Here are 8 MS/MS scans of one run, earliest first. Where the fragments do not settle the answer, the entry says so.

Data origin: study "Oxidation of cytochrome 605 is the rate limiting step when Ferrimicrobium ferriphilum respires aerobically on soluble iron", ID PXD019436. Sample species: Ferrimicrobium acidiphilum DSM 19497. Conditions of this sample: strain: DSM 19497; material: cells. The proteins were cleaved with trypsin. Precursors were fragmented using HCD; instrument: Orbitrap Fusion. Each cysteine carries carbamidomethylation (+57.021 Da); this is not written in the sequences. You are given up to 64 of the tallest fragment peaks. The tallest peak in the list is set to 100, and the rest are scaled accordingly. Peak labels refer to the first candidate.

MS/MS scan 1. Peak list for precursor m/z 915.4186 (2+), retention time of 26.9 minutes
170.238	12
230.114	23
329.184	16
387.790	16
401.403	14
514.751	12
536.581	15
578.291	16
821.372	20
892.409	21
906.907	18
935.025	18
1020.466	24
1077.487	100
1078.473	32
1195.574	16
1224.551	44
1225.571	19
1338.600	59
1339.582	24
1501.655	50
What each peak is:
230.114 b3
329.184 b4
821.372 y8
892.409 y9
906.907 parent-NH3++
1020.466 y11
1077.487 y12
1224.551 y13
1338.600 y14
1501.655 y15
Match: TGAVYNFGGAANEGDTASK
Estimated probability: 90%
Formula: C77H116N22O30 | Protein: SCP domain-containing protein (FEAC_26540, A0A0D8FR53) | Location: 277-295 | Termini: one end was not made by the enzyme | Residues the ladder does not order: T1-A3, G9-A10, N12-K19

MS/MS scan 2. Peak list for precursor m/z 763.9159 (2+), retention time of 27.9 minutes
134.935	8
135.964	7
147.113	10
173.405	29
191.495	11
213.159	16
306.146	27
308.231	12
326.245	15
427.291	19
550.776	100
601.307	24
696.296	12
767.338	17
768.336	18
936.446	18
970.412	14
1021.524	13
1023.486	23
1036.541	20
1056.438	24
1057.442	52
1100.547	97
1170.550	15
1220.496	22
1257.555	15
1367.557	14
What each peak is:
147.113 y1
213.159 b2
308.231 b3-H2O
326.245 b3
427.291 b4
550.776 y12++
601.307 y13++
1036.541 y12-CH4SO
1100.547 y12
Match: LVLTPGPEGM[Oxidation]GGAIAK
Estimated probability: 55%
Close rivals: LVLTP[Oxidation]GPEGMGGAIAK 30%
Protein: Cysteine synthase (cysK1, A0A0D8FRU4) | Location: 113-128

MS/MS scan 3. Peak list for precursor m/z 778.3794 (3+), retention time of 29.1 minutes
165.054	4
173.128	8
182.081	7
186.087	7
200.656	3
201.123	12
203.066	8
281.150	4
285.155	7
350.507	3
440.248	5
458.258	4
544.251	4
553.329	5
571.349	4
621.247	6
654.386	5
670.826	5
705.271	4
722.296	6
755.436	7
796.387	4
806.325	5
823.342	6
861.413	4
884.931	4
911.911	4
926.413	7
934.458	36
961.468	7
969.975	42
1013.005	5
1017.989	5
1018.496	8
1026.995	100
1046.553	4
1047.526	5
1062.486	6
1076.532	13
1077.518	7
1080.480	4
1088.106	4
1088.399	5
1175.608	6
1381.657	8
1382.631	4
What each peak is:
173.128 internal-SI-CO
182.081 y1
186.087 b2
201.123 internal-SI
281.150 y2
285.155 b3
544.251 b5
796.387 b15++
861.413 b16-NH3++
934.458 b17++
961.468 b18-NH3++
969.975 b18++
1017.989 b19-H2O++
1018.496 b19-NH3++
1026.995 b19++
1076.532 b20++
Match: GQVVCKPGSITPHTEFEANVY
Estimated probability: 90%
Formula: C103H157N27O33S | Protein: Elongation factor Tu (tuf, A0A0D8FWX0) | Location: 291-311 | Termini: one end was not made by the enzyme | Residues the ladder does not order: G1-Q2, V4-C5, K6-E15, F16-E17

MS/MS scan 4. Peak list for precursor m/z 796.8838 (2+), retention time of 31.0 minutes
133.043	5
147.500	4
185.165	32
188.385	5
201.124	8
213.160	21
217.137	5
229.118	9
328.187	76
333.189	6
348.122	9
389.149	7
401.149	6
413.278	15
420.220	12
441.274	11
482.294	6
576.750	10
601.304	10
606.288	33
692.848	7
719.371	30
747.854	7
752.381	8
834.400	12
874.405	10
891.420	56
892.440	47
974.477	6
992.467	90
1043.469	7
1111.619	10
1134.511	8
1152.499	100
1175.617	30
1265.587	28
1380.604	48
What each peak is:
133.043 imm(C(cam))
185.165 a2
201.124 internal-LD-CO
213.160 b2
229.118 internal-LD
328.187 b3
333.189 y3
389.149 internal-DLC
413.278 a4
420.220 y4
441.274 b4
576.750 y11++
601.304 b5
606.288 y6
719.371 y7
834.400 y8
874.405 b8
891.420 y9
992.467 y10
1152.499 y11
1265.587 y12
1380.604 y13
Match: VLDLCTGDLGQ[Deamidated]SSAR
Estimated probability: 98%
Formula: C64H109N19O26S | Protein: Serine--tRNA ligase (serS, A0A0D8FR43) | Location: 331-345 | Residues the ladder does not order: V1-L2, G10-Q11, S13-R15

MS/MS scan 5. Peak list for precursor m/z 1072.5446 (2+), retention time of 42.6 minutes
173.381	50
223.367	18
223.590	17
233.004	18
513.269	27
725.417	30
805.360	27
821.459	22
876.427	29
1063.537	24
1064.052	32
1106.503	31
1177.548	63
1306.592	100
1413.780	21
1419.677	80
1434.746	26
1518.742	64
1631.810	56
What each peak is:
513.269 b5
725.417 b7
876.427 y9
1063.537 parent-H2O++
1106.503 y11
1177.548 y12
1306.592 y13
1419.677 y14
1518.742 y15
Match: QGLDVIVIEATEATAQ[Deamidated]AGSNR
Estimated probability: 55%
Close rivals: QGLDVIVIEATEATAQAGSN[Deamidated]R 25%

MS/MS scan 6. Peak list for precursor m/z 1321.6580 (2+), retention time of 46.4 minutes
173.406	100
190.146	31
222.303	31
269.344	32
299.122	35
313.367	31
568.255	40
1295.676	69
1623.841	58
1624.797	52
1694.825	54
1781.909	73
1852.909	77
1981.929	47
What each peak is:
568.255 y4
1295.676 y11
1623.841 y14
1694.825 y15
1781.909 y16
1852.909 y17
1981.929 y18
Match: IEFASLEASANDVAVETITLQ[Deamidated]YEK
Estimated probability: 85%
Formula: C117H184N26O43 | Protein: T4-like virus tail tube protein gp19 (FEAC_09130, A0A0D8FVS7) | Location: 132-155 | Residues the ladder does not order: I1-L6, N11-V13, A14-L20, Q21-K24

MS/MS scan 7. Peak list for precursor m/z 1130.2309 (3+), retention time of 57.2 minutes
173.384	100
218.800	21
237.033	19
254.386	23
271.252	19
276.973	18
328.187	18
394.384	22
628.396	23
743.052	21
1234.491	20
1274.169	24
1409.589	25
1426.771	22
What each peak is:
328.187 b3
628.396 y6
1409.589 b13
1426.771 y13
Match: DLVDYGCNVSSAQPTELLSFFAAQFPIAVTK
Estimated probability: 60%

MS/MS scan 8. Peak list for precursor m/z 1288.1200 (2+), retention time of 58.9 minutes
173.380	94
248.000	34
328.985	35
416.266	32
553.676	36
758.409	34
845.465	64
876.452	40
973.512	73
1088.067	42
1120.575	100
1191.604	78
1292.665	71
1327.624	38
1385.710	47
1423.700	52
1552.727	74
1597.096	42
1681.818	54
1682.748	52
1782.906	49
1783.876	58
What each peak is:
416.266 y4
758.409 y8
876.452 b9-H2O
973.512 y10
1120.575 y11
1191.604 y12
1292.665 y13
1423.700 y14
1552.727 y15
1681.818 y16
Match: YISGITSATEEMTAFQSAAAQ[Deamidated]AGIR
Estimated probability: 80%